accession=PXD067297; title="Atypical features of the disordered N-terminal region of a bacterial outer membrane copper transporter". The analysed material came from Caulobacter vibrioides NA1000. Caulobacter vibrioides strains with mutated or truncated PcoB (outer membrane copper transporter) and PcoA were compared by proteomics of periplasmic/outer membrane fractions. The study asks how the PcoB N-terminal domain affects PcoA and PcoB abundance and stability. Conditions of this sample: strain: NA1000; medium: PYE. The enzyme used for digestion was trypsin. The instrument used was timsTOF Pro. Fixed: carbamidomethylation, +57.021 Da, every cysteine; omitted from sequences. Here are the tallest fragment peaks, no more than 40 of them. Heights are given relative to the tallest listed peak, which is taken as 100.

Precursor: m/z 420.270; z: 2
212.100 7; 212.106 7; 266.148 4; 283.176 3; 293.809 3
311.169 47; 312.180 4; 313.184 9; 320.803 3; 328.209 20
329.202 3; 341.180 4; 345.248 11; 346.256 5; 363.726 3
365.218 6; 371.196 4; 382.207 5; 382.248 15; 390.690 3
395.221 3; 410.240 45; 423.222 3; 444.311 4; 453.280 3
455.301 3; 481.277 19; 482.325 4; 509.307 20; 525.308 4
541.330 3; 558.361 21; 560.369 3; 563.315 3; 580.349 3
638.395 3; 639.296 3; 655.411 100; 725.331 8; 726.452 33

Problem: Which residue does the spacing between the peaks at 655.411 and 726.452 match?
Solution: A difference of 71.041 is observed; it matches alanine (A), residue mass 71.037.

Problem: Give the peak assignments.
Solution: 345.248 is y3 +VVK; 444.311 is y4 +V; 558.361 is y5 +N; 655.411 is y6 +P; 328.209 is y6^2; 726.452 is y7 +A; 363.726 is y7^2; 541.330 is y5-NH3; 638.395 is y6-NH3; 212.100 is internal PN; 311.169 is internal PNV; 313.184 is internal NVV; 382.207 is internal APNV; 410.240 is internal PNVV; 509.307 is internal PNVVV

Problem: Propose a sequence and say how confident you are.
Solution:
1. IAPNVVVK - 0.98

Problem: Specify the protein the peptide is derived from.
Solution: Probable transaldolase (tal, B8H6D3), residues 76 to 83.

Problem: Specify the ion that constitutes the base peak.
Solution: The ion at m/z 655.411 is y6, corresponding to the last 6 residues (PNVVVK), charge 1+.

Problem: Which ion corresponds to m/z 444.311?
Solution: The signal at m/z 444.311 corresponds to y4, namely the last 4 residues (VVVK), charge 1+.

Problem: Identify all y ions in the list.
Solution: y3, y4, y5, y6 and y7.